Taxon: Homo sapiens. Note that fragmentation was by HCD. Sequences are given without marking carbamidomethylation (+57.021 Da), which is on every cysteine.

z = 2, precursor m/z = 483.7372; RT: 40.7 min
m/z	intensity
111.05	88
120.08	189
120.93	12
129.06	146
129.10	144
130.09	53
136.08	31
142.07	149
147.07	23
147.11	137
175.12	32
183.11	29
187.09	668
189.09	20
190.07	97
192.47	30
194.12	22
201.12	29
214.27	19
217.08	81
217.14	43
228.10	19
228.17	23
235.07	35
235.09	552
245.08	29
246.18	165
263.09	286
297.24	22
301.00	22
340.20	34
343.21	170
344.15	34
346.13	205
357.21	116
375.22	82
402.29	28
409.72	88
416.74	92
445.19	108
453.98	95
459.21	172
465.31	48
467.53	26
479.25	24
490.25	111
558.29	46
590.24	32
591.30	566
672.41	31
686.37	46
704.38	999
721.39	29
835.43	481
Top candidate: MMITDEVK 0.99
Elemental formula: C40H71N9O14S2
Calculated monoisotopic mass: 965.4562 Da
Intensity explained: 63%
Cleavages seen: 7 of 7
From protein: Coiled-coil domain-containing protein 183 (CCDC183, Q5T5S1)
Organism: Homo sapiens
Measured neutral mass: 965.460 Da
Assignments: 129.10 = y1-H2O; 130.09 = y1-NH3; 147.11 = y1; 189.09 = int(TD-CO); 217.08 = int(TD); 228.17 = y2-H2O; 235.09 = a2; 245.08 = b2-H2O; 246.18 = y2; 263.09 = b2; 344.15 = int(DEV); 346.13 = int(TDE); 375.22 = y3; 445.19 = int(TDEV); 459.21 = b4-H2O; 490.25 = y4; 591.30 = y5; 686.37 = y6-H2O; 704.38 = y6; 835.43 = y7